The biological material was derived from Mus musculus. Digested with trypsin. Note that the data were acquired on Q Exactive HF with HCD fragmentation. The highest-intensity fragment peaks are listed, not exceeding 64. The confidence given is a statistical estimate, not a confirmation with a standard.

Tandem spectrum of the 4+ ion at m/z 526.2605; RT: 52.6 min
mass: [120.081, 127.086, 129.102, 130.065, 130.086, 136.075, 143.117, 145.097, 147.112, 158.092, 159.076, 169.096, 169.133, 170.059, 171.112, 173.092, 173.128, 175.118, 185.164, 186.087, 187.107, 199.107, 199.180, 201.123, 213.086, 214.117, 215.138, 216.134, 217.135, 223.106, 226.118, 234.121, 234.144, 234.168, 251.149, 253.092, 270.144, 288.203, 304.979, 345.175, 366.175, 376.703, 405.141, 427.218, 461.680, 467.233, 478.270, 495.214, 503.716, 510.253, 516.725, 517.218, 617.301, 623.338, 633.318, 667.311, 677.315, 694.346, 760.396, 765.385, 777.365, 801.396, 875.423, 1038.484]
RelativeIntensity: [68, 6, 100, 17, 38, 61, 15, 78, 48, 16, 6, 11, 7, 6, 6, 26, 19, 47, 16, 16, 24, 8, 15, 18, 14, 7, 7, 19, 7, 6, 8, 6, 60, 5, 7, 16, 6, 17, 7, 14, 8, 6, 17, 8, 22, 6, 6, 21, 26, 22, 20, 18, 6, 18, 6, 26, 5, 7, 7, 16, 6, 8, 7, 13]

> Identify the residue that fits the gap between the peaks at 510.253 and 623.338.
Subtraction gives 113.085, which matches the residue mass of leucine or isoleucine (L/I) (113.084).

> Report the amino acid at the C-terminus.
K, that is, lysine.

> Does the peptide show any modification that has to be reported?
Yes: deamidation on N12.

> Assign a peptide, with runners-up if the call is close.
1. TANKDHLVNAYN[Deamidated]HLFESK, very strong, 98%

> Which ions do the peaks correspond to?
y1 147.112, y2 234.144, y4 510.253, y5 623.338, y6 760.396, y7 875.423, y8 1038.484, b2 173.092, b6 667.311, b6+++ 223.106, y1-H2O 129.102, y1-NH3 130.086, y2-H2O 216.134, y3-H2O 345.175, a2 145.097, internal AN-CO 158.092, internal AN 186.087, internal VN 214.117, internal HL 251.149, internal DH 253.092, internal DHL 366.175, imm(F) 120.081, imm(Y) 136.075